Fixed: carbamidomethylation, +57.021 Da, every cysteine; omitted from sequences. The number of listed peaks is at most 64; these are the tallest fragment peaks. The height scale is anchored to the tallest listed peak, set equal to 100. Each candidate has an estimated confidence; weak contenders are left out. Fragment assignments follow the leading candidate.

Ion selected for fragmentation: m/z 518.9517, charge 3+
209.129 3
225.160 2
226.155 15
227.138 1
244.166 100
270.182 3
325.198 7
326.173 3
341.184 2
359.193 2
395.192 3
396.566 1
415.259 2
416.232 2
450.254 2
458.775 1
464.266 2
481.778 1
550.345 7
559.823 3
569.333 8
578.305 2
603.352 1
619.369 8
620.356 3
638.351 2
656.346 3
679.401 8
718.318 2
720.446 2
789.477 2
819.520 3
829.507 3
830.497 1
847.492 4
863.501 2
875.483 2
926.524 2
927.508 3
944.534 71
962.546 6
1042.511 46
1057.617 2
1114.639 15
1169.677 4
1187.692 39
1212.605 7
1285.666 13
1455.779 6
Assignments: y2 = 244.166, y3 = 359.193, y5 = 569.333, y11 = 1285.666, y13 = 1455.779, b3 = 270.182, b8 = 819.520, b12++ = 656.346, y2-H2O = 226.155, y2-NH3 = 227.138, y3-H2O = 341.184, y6-H3PO4 = 638.351, y6-H2O = 718.318, y8-H3PO4 = 863.501, y11-H3PO4 = 1187.692, y13-H3PO4++ = 679.401, int PAR = 325.198, int PLD = 326.173, int PARPK = 550.345
Call: VGLPARPKS(+79.97)PLDPK
Assignment confidence: 99%
Alternative assignments: none
Modified residues: phosphorylation on S9
Molecular formula: C67H116N19O21P
Error: +0.1 ppm
Backbone bonds with an ion: 6 of 13
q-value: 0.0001
Protein's organism: Homo sapiens
Residues the ladder does not order: G2-L3, P4-K8, P10-L11, P13-K14

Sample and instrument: Sample species: Homo sapiens. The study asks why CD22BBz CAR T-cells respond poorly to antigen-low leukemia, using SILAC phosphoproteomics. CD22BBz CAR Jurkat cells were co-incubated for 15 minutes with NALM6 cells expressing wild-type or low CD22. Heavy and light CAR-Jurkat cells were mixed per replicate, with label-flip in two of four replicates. SDS/TCEP lysis, SP3 digestion with Lys-C/trypsin, TiO2 then Fe-NTA phosphopeptide enrichment, high-pH C18 fractionation into 12 concatenated fractions; SILAC (light/medium/heavy) analysed on Q Exactive HF-X. The proteins had been digested by trypsin. Mass spectrometer used: Q Exactive HF-X. Charge deconvolution was applied to those fragments whose charge was readable.